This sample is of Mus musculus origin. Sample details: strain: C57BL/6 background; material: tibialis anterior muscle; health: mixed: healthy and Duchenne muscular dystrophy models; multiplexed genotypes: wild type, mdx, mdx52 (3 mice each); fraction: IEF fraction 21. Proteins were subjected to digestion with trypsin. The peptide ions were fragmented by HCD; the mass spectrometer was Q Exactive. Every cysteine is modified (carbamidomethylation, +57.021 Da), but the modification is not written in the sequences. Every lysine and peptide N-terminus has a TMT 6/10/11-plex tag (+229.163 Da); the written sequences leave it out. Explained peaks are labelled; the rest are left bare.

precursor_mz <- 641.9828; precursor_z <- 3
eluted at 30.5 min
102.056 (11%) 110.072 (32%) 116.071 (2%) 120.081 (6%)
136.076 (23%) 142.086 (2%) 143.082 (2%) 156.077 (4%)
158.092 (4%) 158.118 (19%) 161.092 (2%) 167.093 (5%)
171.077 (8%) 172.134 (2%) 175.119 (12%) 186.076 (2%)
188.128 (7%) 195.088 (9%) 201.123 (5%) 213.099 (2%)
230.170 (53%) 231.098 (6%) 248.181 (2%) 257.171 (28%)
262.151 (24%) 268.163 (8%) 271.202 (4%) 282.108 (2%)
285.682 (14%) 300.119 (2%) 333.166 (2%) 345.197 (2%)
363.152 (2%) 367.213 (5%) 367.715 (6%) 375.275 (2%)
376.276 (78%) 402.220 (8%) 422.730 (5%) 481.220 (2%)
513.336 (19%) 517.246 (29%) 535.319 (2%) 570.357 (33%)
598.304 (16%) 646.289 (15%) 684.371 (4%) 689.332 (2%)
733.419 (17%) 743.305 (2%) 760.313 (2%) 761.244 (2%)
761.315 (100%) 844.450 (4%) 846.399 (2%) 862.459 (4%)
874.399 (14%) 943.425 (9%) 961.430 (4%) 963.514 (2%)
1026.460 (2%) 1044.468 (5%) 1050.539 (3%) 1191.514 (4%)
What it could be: not identified
Observed mass: 1922.927 Da